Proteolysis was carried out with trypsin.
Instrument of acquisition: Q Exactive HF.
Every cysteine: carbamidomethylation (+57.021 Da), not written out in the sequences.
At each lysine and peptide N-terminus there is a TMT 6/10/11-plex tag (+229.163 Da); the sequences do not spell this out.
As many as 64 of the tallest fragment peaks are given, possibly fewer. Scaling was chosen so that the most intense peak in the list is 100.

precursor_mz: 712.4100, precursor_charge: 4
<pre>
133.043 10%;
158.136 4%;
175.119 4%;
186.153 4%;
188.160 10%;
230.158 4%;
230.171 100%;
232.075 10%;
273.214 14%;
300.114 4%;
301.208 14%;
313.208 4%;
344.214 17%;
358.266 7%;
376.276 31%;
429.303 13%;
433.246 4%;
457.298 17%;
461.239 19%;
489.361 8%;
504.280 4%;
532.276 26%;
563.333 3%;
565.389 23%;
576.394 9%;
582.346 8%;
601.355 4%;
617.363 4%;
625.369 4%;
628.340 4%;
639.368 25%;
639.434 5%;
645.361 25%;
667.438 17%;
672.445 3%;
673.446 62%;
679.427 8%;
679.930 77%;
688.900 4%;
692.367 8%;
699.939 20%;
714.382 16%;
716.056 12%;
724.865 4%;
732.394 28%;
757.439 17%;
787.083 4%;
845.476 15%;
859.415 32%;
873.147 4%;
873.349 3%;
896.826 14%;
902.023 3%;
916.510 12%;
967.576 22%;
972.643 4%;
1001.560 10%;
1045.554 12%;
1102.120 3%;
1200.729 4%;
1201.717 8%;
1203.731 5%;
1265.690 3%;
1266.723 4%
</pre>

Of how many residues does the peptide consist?
20 residues long.

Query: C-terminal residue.
The residue is lysine (K).

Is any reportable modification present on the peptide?
No.

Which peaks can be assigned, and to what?
133.043 (imm(C(cam))), 230.171 (cleaved tag), 232.075 (int(CA)), 273.214 (a1), 301.208 (b1), 358.266 (y1-H2O), 376.276 (y1), 433.246 (a2), 461.239 (b2), 489.361 (y2), 504.280 (a3), 532.276 (b3), 565.389 (y6 2+), 576.394 (y3), 601.355 (y12 3+), 617.363 (a4), 645.361 (b4), 673.446 (y4), 692.367 (b15 3+), 699.939 (y9 2+), 714.382 (b5-H2O), 724.865 (b11 2+), 732.394 (b5), 845.476 (b6), 859.415 (b14 2+), 916.510 (b7), 1001.560 (y14 2+), 1045.554 (b8)

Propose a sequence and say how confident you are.
- ACALSIAESCRPGDKVPSIK | good, 90%

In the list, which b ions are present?
b1, b2, b3, b4, b5, b6, b7, b8, b11, b14 and b15.

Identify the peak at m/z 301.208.
m/z 301.208 is identified as b1, representing the first residue (A), charge 1+.

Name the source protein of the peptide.
Succinate dehydrogenase [ubiquinone] flavoprotein subunit, mitochondrial (Sdha, Q8K2B3), residues 466 to 485.

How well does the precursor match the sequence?
With a calculated m/z of 712.4013, the error comes to +12.2 ppm.